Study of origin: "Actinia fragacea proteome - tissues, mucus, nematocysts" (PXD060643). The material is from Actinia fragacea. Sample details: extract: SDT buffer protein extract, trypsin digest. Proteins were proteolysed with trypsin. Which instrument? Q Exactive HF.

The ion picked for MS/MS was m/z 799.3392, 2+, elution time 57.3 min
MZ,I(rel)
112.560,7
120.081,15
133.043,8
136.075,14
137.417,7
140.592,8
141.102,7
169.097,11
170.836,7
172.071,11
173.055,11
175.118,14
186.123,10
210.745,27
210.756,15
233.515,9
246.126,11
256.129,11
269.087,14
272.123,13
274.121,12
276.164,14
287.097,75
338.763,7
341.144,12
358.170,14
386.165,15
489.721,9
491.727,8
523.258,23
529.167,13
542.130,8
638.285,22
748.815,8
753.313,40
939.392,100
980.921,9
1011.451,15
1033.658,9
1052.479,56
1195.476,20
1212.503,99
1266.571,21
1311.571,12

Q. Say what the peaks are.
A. 175.12 y1+, 523.26 y4+, 638.29 y5+, 753.31 y6+, 939.39 y7+, 1052.48 y8+, 1212.50 y9+, 1311.57 y10+, 173.06 b2+, 287.10 b3+, 386.17 b4+, 1195.48 y9-NH3+, 269.09 b3-H2O+, 529.17 b5-NH3+, 358.17 a4+, 172.07 int. GN, 246.13 int. C(+57.02)L-CO, 274.12 int. C(+57.02)L, 120.08 immonium F, 133.04 immonium C(cam)

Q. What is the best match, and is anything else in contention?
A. DGNVC(+57.02)LWDDNFSR - 0.99

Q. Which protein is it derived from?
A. Echinoderm microtubule-associated protein-like 6 (LOC116305603, A0A6P8IWD2, Actinia tenebrosa), residues 927 to 939.

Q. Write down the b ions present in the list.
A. b2, b3 and b4.